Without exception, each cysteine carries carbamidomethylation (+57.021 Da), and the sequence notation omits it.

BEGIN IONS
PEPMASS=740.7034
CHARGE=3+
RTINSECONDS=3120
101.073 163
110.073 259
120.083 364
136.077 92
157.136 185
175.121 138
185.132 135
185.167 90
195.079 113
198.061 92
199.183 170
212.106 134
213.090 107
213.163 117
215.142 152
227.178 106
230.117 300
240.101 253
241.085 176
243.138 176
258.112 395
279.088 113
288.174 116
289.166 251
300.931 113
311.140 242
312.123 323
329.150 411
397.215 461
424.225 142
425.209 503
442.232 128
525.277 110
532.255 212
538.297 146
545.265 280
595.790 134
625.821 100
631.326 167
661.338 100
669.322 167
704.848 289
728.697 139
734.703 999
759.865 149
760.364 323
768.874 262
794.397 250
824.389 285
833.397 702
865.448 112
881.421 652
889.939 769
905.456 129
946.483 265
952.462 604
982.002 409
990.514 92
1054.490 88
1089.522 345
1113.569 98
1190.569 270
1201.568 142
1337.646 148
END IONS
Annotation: y1 +R (175.12); y2 +N (289.17); y4 +NE (532.26); y5 +V (631.33); y6 +Y (794.40); y7 +S (881.42); y8 +A (952.46); y9 +H (1089.52); y9++ (545.27); y10 +T (1190.57); y10++ (595.79); y11 +F (1337.65); y11++ (669.32); y12++ +A (704.85); y13++ +Q (768.87); y14++ +E (833.40); y15++ +L (889.94); y16++ +L (946.48); y17++ +A (982.00); b2 +QE (258.11); b3 +A (329.15); b4 +L (442.23); y13-H2O++ (759.87); y13-NH3++ (760.36); y14-H2O++ (824.39); b2-H2O (240.10); b2-NH3 (241.09); b3-H2O (311.14); b3-NH3 (312.12); b4-H2O (424.23); b4-NH3 (425.21); b5-NH3 (538.30); b8-H2O (865.45); b10-H2O (1113.57); b11-H2O++ (625.82); b12-H2O++ (661.34); a1 (101.07); a2 (230.12); prec-H2O+++ (734.70); int(AL-CO) (157.14); int(AL) (185.13); int(LL-CO) (199.18); int(LE-CO) (215.14); int(LL) (227.18); int(LE) (243.14); imm(H) (110.07); imm(F) (120.08); imm(Y) (136.08)
Proposed sequence: QEALLEQAFTHASYVNENR
Match probability: 0.99
Could also be: none close
PTMs: none; Formula: C96H146N28O33; Calculated mass: 2219.0607 Da; Precursor error: +12.4 ppm; Backbone bonds with an ion: 16 of 18; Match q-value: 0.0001; From protein: Ribonuclease 3 (rnc, A0A2X0QH57); Observed mass: 2219.088 Da

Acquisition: Sample conditions: material: bacterial cells; medium: meat simulation medium; time: exponential growth phase. Protease: trypsin. Which instrument and fragmentation? Q Exactive HF-X and HCD.